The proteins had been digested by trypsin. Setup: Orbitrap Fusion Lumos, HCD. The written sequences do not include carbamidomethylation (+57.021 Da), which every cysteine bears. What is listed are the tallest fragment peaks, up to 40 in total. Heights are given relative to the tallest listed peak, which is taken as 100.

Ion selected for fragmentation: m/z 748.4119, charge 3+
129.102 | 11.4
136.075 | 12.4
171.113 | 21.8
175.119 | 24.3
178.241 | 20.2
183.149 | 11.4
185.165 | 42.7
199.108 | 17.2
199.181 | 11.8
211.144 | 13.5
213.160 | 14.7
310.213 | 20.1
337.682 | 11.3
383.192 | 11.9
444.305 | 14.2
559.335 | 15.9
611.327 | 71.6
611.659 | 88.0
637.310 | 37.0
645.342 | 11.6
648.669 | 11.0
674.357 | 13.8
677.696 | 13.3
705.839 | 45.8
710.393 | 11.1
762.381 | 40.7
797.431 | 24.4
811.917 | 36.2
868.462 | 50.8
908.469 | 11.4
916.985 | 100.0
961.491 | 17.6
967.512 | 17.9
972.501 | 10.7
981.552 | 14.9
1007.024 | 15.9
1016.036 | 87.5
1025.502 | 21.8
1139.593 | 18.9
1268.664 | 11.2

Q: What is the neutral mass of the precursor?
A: 2242.214 Da [(m/z − 1.00728) × 3].

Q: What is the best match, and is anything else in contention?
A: LVPTPIVLHGSSGVPDDDIRR
Match probability: 0.99

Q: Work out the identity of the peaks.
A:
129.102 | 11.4 [?]
136.075 | 12.4 [?]
171.113 | 21.8 [internal PT-CO]
175.119 | 24.3 [y1]
178.241 | 20.2 [?]
183.149 | 11.4 [internal PI-CO]
185.165 | 42.7 [a2]
199.108 | 17.2 [internal PT]
199.181 | 11.8 [?]
211.144 | 13.5 [internal PI]
213.160 | 14.7 [b2]
310.213 | 20.1 [b3]
337.682 | 11.3 [y5++]
383.192 | 11.9 [?]
444.305 | 14.2 [y3]
559.335 | 15.9 [y4]
611.327 | 71.6 [?]
611.659 | 88.0 [?]
637.310 | 37.0 [y12++]
645.342 | 11.6 [y18+++]
648.669 | 11.0 [?]
674.357 | 13.8 [y5]
677.696 | 13.3 [y19+++]
705.839 | 45.8 [y13++]
710.393 | 11.1 [?]
762.381 | 40.7 [y14++]
797.431 | 24.4 [?]
811.917 | 36.2 [y15++]
868.462 | 50.8 [y16++]
908.469 | 11.4 [y17-NH3++]
916.985 | 100.0 [y17++]
961.491 | 17.6 [?]
967.512 | 17.9 [y18++]
972.501 | 10.7 [?]
981.552 | 14.9 [?]
1007.024 | 15.9 [y19-H2O++]
1016.036 | 87.5 [y19++]
1025.502 | 21.8 [y9-NH3]
1139.593 | 18.9 [?]
1268.664 | 11.2 [?]